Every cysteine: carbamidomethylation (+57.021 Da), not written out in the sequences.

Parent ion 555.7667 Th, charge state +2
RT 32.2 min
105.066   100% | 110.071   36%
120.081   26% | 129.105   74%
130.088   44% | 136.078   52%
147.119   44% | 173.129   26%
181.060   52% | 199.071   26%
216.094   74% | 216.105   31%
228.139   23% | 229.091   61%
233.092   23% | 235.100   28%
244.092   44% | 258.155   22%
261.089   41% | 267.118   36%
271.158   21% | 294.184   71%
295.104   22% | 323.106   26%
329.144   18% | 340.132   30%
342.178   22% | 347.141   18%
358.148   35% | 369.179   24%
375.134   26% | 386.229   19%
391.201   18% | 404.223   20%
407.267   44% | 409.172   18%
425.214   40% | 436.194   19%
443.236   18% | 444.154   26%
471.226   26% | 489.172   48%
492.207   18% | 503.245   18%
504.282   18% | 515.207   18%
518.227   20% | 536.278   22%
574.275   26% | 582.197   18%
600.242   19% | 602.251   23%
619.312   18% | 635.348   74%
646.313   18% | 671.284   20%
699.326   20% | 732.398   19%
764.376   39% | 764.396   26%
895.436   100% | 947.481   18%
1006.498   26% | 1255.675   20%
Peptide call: SQMENNIFK (prob. 95%)
Mods: none | Formula: C47H75N13O16S | Precursor mass error: +1.2 ppm | Share of listed intensity explained: 28% | Observed mass: 1109.519 Da | Order not fixed by the main ion series: S1-Q2, F8-K9
Assignments: imm. F (120.081) | y1-NH3 (130.088) | b2-NH3 (199.071) | b2 (216.094) | y2 (294.184) | internal NNI (342.178) | b3 (347.141) | internal MEN (375.134) | y3 (407.267) | y8-H2O²⁺ (503.245) | y4-NH3 (504.282) | y5 (635.348) | y6 (764.396) | y7 (895.436)

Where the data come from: Material from Mus musculus was analysed. Testis lysates immunoprecipitated with anti-GFP mAb magnetic beads; SDS elution, TCA precipitation, reduction/alkylation, trypsin digestion; nanoLC C18 90 min gradient on TripleTOF 5600, IDA mode. The sample: material: testis; genotype: PRSS37-EGFP knock-in heterozygous; extract: anti-GFP immunoprecipitation. enzyme=trypsin. Tandem mass spectra were obtained on TripleTOF 5600.